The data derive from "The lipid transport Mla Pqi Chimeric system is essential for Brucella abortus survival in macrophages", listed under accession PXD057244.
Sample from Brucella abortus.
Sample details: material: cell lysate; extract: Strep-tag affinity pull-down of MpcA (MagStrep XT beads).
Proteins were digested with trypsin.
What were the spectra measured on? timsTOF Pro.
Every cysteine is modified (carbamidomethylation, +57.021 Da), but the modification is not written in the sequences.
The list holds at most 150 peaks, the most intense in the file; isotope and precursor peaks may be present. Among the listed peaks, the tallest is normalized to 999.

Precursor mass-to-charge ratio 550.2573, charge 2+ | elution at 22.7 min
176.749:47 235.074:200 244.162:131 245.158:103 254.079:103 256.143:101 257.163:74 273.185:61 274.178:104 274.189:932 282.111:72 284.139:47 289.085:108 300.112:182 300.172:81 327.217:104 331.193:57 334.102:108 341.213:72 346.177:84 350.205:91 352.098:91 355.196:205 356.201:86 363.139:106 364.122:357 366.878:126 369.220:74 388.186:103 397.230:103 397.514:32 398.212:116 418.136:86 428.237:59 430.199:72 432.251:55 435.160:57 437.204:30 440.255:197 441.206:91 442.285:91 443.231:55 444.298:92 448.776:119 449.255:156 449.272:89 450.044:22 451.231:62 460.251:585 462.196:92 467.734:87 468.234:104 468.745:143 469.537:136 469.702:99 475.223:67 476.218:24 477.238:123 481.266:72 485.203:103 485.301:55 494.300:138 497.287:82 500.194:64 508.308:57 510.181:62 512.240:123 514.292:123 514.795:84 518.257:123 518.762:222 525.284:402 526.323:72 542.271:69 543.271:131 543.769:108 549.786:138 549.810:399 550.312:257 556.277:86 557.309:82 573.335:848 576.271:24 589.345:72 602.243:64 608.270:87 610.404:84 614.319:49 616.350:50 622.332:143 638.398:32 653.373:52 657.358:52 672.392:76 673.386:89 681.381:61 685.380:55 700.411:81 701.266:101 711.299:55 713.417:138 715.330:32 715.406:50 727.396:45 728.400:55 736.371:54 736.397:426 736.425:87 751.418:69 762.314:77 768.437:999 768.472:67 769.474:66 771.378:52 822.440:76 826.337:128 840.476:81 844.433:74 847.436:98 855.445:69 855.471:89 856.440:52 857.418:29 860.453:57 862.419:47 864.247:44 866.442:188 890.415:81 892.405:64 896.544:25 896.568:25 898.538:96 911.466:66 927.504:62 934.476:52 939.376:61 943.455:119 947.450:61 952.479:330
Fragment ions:
274.189,y2
460.251,y4
573.335,y5
736.397,y6
952.479,y8
235.074,b2
364.122,b3
711.299,b6
826.337,b7
257.163,y2-NH3
443.231,y4-NH3
847.436,y7-H2O
934.476,y8-H2O
467.734,y8-H2O 2+
468.234,y8-NH3 2+
576.271,b5-CH4SO
518.257,parent-CH4SO 2+
477.238,internal EYLA
Top candidate: M[Oxidation]SEYLADVR
Match probability: 99%
Monoisotopic mass: 1098.5016 Da | Precursor mass error: -1.4 ppm | Matched intensity: 28% | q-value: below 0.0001 | Protein match: DUF2853 domain-containing protein (BruAb1_1395, Q57CA8) | Protein's organism: Brucella abortus